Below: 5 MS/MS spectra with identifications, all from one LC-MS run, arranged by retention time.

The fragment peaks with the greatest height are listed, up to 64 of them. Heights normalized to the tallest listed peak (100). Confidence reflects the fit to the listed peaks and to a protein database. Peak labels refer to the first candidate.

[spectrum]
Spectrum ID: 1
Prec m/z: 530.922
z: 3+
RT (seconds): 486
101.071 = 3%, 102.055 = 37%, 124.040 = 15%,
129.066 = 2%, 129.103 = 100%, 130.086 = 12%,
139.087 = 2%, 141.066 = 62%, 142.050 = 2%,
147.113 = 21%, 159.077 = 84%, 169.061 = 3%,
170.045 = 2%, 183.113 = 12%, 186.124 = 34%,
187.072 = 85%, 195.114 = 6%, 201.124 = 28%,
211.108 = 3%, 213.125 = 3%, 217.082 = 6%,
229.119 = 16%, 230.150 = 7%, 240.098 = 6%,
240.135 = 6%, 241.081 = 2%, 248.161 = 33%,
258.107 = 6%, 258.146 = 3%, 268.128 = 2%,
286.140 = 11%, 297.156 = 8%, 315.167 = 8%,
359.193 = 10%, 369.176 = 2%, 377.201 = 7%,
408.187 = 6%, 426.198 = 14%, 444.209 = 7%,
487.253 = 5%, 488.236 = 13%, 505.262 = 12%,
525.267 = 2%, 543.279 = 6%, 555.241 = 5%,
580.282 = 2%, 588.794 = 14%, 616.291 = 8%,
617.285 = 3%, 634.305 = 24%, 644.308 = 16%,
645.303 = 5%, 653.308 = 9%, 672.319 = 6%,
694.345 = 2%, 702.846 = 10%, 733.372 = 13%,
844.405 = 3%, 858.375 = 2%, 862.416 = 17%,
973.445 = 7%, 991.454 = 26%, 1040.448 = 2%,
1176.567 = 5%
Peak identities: y(1)+ = 147.113 | y(2)+ = 248.161 | y(3)+ = 377.201 | y(4)+ = 505.262 | y(5)+ = 634.305 | y(6)+ = 733.372 | y(7)+ = 862.416 | y(8)+ = 991.454 | y(10)+ = 1176.567 | y(10)++ = 588.794 | y(11)++ = 653.308 | y(12)++ = 702.846 | b(2)+ = 187.072 | b(3)+ = 286.140 | y(1)-H2O+ = 129.103 | y(1)-NH3+ = 130.086 | y(2)-H2O+ = 230.150 | y(3)-H2O+ = 359.193 | y(4)-H2O+ = 487.253 | y(4)-NH3+ = 488.236 | y(5)-H2O+ = 616.291 | y(7)-H2O+ = 844.405 | y(8)-H2O+ = 973.445 | y(10)-NH3++ = 580.282 | y(11)-H2O++ = 644.308 | b(2)-H2O+ = 169.061 | b(3)-H2O+ = 268.128 | a(2)+ = 159.077 | a(3)+ = 258.146 | int. GK = 186.124 | int. EV-CO = 201.124 | int. EV-H2O = 211.108 | int. EV = 229.119 | int. EQ-H2O = 240.098 | int. EQ = 258.107 | int. EGK-H2O = 297.156 | int. EGK = 315.167 | int. EGKE = 444.209 | imm Q = 101.071 | imm E = 102.055
Proposed sequence: GEVEGKEEVEQETK [99%]
Mods: none | From protein: Neurofilament medium polypeptide (NEFM, P07197) | Organism: Homo sapiens

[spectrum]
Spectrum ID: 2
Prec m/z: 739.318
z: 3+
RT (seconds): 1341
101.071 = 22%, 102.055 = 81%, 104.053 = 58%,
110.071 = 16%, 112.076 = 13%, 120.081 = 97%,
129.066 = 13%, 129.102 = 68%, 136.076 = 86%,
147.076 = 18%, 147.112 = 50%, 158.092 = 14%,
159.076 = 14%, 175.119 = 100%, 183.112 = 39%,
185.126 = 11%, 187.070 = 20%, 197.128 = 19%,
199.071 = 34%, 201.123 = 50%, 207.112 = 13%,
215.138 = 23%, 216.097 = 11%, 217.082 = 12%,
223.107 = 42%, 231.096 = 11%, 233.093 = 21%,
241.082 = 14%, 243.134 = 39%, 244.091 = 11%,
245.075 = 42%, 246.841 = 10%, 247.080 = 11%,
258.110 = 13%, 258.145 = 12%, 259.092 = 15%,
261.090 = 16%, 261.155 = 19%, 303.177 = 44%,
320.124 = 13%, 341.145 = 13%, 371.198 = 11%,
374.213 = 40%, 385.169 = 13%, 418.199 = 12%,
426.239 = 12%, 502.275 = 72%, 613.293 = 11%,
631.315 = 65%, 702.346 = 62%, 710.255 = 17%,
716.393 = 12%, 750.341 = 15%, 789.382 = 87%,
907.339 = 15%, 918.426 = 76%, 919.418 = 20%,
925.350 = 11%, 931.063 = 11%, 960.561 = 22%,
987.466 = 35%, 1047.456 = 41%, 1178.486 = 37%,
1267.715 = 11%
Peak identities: y(1)+ = 175.119 | y(2)+ = 303.177 | y(3)+ = 374.213 | y(4)+ = 502.275 | y(5)+ = 631.315 | y(6)+ = 702.346 | y(7)+ = 789.382 | y(8)+ = 918.426 | y(9)+ = 1047.456 | b(6)+ = 710.255 | b(8)+ = 925.350 | y(1)-NH3+ = 158.092 | y(5)-H2O+ = 613.293 | b(2)-H2O+ = 233.093 | b(3)-H2O+ = 320.124 | b(8)-H2O+ = 907.339 | a(2)+ = 223.107 | int. SA = 159.076 | int. TL-H2O = 197.128 | int. SE-H2O = 199.071 | int. TL = 215.138 | int. NT = 216.097 | int. SE = 217.082 | int. EE-CO = 231.096 | int. EE-H2O = 241.082 | int. DQ = 244.091 | int. ED = 245.075 | int. EQ = 258.110 | int. EE = 259.092 | int. ME = 261.090 | imm Q = 101.071 | imm E = 102.055 | imm M = 104.053 | imm Y = 136.076
Proposed sequence: YSSEDQNTLMEESAEQAQR [99%]
Mods: none | From protein: Dynamin-3 (DNM3, Q9UQ16) | Organism: Homo sapiens

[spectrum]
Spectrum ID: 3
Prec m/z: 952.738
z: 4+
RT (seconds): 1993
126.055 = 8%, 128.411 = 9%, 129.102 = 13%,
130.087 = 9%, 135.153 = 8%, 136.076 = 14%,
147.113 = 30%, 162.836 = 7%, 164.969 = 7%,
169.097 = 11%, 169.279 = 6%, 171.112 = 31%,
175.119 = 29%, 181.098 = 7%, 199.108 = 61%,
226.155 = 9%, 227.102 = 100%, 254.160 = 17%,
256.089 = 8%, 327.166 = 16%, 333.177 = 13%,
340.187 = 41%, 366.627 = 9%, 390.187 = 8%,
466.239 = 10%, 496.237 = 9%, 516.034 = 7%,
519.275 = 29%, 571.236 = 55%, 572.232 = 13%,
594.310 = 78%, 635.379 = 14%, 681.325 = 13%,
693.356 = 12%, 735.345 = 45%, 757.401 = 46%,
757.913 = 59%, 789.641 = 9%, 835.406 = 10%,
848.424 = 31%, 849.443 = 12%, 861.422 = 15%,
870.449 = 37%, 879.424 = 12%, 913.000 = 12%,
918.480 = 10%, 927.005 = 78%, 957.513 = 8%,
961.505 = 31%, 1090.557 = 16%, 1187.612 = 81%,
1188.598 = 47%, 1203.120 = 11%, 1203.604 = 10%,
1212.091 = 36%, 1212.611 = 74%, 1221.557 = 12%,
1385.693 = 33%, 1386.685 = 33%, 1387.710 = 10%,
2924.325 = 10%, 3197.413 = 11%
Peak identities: y(1)+ = 147.113 | y(3)+ = 333.177 | y(5)+ = 519.275 | y(7)+ = 735.345 | y(8)+ = 848.424 | y(9)+ = 961.505 | y(10)+ = 1090.557 | y(11)+ = 1187.612 | y(11)++ = 594.310 | y(13)+ = 1385.693 | y(13)++ = 693.356 | b(2)+ = 254.160 | b(4)+ = 466.239 | b(6)+ = 681.325 | b(8)+ = 879.424 | b(14)++ = 757.401 | b(16)++ = 870.449 | b(17)++ = 927.005 | b(22)++ = 1212.091 | y(1)-H2O+ = 129.102 | y(1)-NH3+ = 130.087 | b(8)-H2O+ = 861.422 | b(17)-NH3++ = 918.480 | b(22)-H2O++ = 1203.120 | b(22)-NH3++ = 1203.604 | int. PA = 169.097 | int. PT-CO = 171.112 | int. PT-H2O = 181.098 | int. PT = 199.108 | int. PK = 226.155 | int. PE = 227.102 | int. QPT = 327.166 | int. PEL = 340.187 | int. PTQED = 571.236 | int. PKPALQ = 635.379 | y(13)+ isotope = 1386.685
Proposed sequence: PRPDSQPTPKPALQPELPTQEDPTPEILSESVGEK [90%]
Mods: none | From protein: Proline-rich transmembrane protein 2 (PRRT2, Q7Z6L0) | Organism: Homo sapiens

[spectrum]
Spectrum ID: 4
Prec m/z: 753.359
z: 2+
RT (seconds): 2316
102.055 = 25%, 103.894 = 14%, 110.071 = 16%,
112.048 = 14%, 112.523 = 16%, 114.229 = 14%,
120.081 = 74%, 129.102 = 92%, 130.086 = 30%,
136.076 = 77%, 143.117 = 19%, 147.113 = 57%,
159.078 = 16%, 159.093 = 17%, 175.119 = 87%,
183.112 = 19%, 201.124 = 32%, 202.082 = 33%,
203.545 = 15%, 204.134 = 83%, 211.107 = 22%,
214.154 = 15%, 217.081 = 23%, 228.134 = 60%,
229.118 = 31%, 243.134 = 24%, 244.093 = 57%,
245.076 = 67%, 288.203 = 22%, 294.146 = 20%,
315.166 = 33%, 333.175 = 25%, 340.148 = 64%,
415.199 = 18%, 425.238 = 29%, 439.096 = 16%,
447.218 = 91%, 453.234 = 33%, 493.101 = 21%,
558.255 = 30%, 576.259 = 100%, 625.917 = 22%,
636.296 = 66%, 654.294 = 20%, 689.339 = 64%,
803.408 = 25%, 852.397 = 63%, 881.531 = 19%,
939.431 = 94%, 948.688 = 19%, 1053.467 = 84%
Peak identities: y(1)+ = 147.113 | y(2)+ = 204.134 | y(3)+ = 333.175 | y(4)+ = 447.218 | y(5)+ = 576.259 | y(6)+ = 689.339 | y(7)+ = 852.397 | y(8)+ = 939.431 | y(9)+ = 1053.467 | b(3)+ = 340.148 | b(4)+ = 453.234 | b(6)+ = 654.294 | y(1)-H2O+ = 129.102 | y(1)-NH3+ = 130.086 | y(3)-H2O+ = 315.166 | y(5)-H2O+ = 558.255 | b(6)-H2O+ = 636.296 | a(4)+ = 425.238 | int. DL-CO = 201.124 | int. NS = 202.082 | int. LN = 228.134 | int. DL = 229.118 | int. IE = 243.134 | int. EN = 244.093 | imm E = 102.055 | imm Y = 136.076
Proposed sequence: (pyro)-QDLLNSYIENEGK [99%]
Mods: cyclisation to pyroglutamate on the N-terminus | From protein: Heat shock 70 kDa protein 4L (HSPA4L, O95757) | Organism: Homo sapiens

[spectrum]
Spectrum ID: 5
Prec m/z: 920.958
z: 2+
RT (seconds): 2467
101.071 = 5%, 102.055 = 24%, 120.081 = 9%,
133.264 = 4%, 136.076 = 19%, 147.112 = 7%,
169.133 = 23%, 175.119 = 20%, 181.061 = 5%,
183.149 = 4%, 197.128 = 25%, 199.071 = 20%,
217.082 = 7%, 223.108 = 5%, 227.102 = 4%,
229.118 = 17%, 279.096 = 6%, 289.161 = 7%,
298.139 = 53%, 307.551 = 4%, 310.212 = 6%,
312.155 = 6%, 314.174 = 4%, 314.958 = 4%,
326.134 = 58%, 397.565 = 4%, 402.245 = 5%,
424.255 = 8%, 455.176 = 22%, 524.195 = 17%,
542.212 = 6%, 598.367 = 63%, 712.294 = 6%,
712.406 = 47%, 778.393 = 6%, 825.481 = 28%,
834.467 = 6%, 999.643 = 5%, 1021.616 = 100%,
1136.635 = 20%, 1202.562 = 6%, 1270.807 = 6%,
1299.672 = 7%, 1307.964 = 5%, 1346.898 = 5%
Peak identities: y(1)+ = 175.119 | y(2)+ = 289.161 | y(3)+ = 402.245 | y(5)+ = 598.367 | y(6)+ = 712.406 | y(7)+ = 825.481 | y(9)+ = 1021.616 | y(10)+ = 1136.635 | b(3)+ = 326.134 | b(4)+ = 455.176 | b(5)+ = 542.212 | b(5)-H2O+ = 524.195 | a(2)+ = 199.071 | a(3)+ = 298.139 | int. PV-CO = 169.133 | int. PV = 197.128 | int. ES = 217.082 | int. VE = 229.118 | int. YD = 279.096 | int. PVL = 310.212 | int. DPV = 312.155 | int. PVLN = 424.255 | imm Q = 101.071 | imm E = 102.055 | imm Y = 136.076
Proposed sequence: (pyro)-QDVESYDPVLNPVLNR [99%]
Mods: cyclisation to pyroglutamate on the N-terminus | From protein: Cytoplasmic dynein 1 heavy chain 1 (DYNC1H1, Q14204) | Organism: Homo sapiens

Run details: Origin (species): Homo sapiens. Fragmentation used: HCD.